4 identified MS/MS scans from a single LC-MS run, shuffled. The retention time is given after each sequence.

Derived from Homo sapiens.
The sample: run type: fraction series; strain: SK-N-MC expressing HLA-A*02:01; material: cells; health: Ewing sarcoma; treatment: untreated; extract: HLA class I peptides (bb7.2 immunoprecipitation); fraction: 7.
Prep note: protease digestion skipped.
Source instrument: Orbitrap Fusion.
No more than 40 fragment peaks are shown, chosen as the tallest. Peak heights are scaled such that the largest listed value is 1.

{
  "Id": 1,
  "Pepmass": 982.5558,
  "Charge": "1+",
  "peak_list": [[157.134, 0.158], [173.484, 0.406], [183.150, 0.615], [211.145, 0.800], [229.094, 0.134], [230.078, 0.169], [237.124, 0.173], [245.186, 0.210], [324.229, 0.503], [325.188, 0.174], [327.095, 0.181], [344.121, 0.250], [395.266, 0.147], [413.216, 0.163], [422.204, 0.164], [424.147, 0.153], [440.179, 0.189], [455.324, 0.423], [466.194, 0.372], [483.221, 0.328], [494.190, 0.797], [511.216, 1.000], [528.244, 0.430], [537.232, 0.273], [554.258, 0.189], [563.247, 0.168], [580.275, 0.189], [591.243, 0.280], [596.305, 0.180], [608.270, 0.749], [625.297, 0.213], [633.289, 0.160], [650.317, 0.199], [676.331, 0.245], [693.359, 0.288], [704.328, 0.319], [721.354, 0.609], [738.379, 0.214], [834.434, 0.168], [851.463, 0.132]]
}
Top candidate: ALDNNPLLL
Chance of being right: 0.99
Interpreted peaks: 157.13 a2; 245.19 y2; 324.23 internal PLL; 325.19 internal NPL; 344.12 internal DNN; 455.32 y4; 511.22 b5-NH3; 528.24 b5; 608.27 b6-NH3; 625.30 b6; 721.35 b7-NH3; 738.38 b7; 834.43 b8-NH3; 851.46 b8
RT: 86.6 min

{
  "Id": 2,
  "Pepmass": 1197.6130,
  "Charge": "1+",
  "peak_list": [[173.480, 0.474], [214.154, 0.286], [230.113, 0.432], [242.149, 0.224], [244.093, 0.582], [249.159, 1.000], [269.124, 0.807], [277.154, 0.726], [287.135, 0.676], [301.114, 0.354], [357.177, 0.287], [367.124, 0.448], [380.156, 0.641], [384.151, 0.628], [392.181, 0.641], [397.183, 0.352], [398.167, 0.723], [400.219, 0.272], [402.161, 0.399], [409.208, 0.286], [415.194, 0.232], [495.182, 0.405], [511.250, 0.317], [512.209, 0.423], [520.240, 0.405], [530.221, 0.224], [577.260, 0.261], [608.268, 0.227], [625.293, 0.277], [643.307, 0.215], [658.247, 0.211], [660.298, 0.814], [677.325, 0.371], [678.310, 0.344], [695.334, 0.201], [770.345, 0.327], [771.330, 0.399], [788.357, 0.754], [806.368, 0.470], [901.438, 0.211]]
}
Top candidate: YLDQGTQIFL
Chance of being right: 0.99
Interpreted peaks: 249.16 a2; 269.12 internal QGT-H2O; 277.15 b2; 287.14 internal QGT; 301.11 internal DQG; 357.18 internal LDQ; 392.18 b3; 400.22 internal GTQI; 402.16 internal DQGT; 415.19 internal QGTQ; 520.24 b4; 577.26 b5; 660.30 b6-H2O; 678.31 b6; 788.36 b7-H2O; 806.37 b7; 901.44 b8-H2O
RT: 89.6 min

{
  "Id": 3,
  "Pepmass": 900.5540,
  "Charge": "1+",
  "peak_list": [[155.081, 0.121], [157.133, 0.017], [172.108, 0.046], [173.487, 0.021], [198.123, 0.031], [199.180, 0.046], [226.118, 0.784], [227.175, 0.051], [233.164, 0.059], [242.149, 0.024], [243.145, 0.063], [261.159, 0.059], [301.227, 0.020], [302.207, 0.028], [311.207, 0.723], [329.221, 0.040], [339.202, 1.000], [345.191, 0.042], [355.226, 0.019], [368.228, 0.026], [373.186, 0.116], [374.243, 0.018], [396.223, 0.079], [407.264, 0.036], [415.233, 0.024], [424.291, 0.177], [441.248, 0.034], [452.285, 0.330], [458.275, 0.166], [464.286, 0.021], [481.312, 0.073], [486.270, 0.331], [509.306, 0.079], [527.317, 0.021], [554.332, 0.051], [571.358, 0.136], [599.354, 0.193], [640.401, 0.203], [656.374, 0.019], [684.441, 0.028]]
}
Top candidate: FLPGAIIGI
Chance of being right: 0.85
Could also be: FLLQPLLG (0.10)
Interpreted peaks (first sequence): 233.16 a2; 261.16 b2; 302.21 y3; 415.23 b4; 458.28 a5; 486.27 b5; 571.36 a6; 599.35 b6; 640.40 y7
RT: 100.8 min

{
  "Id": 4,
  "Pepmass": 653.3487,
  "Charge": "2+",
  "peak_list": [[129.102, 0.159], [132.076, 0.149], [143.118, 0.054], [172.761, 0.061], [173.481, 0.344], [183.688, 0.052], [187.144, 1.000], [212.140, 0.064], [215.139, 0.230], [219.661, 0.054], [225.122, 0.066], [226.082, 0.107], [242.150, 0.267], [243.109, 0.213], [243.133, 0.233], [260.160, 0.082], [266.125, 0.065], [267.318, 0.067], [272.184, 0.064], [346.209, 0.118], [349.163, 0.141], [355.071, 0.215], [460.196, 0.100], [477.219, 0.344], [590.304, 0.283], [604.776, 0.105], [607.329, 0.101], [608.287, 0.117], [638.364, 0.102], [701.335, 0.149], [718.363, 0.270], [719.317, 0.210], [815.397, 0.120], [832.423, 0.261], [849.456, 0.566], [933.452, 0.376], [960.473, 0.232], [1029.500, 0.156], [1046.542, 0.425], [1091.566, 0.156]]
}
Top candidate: TLNQPNHQLQL
Chance of being right: 0.99
Interpreted peaks: 187.14 a2; 215.14 b2; 242.15 y2-H2O; 243.11 internal NQ; 243.13 y2-NH3; 260.16 y2; 266.13 internal HQ; 349.16 internal PNH; 477.22 internal QPNH; 590.30 internal PNHQL; 638.36 y5; 718.36 internal PNHQLQ; 832.42 y7-NH3; 849.46 y7; 933.45 b8; 1029.50 b9-NH3; 1046.54 b9; 1091.57 y9
RT: 43.6 min